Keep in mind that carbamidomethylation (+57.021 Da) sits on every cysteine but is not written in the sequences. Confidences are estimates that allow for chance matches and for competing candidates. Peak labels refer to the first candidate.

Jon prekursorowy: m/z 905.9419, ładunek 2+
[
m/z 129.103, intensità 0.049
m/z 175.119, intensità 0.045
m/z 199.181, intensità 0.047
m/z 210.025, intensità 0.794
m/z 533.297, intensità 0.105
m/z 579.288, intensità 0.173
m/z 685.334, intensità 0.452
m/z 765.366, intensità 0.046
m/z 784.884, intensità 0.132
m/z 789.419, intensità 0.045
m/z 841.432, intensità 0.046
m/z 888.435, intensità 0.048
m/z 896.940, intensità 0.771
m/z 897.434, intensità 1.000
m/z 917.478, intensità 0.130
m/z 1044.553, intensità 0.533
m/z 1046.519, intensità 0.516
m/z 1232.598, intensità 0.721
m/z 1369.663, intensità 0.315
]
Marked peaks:
y1+ 175.119
y5+ 533.297
y8+ 789.419
y9+ 917.478
y10+ 1046.519
y11+ 1232.598
y12+ 1369.663
y12++ 685.334
y14++ 784.884
b5+ 579.288
b6+ 765.366
prec-H2O++ 896.940
prec-NH3++ 897.434
Peptide candidates:
1) ELAQHWEQNAAGTLSR (very strong)
PTMs: none; Elemental formula: C77H119N25O26; Calculated monoisotopic mass: 1809.8758 Da; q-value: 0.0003; From protein: Pilin assembly protein (PP_1504, Q88MR5); Location: 16-31; Organism: Pseudomonas putida; Neutral mass: 1809.869 Da; Stretches of unproven order: E1-L2, A3-Q4, N9-A11, G12-S15

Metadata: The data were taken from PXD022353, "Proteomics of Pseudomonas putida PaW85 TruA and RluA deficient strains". Organism(s): Pseudomonas putida KT2440. Sample details: strain: PaW85 (KT2440 isogenic); material: whole cells; genotype: wild type; medium: M9 glucose + casamino acids; time: mid-log phase. Digestion: trypsin. Data were collected on LTQ Orbitrap XL.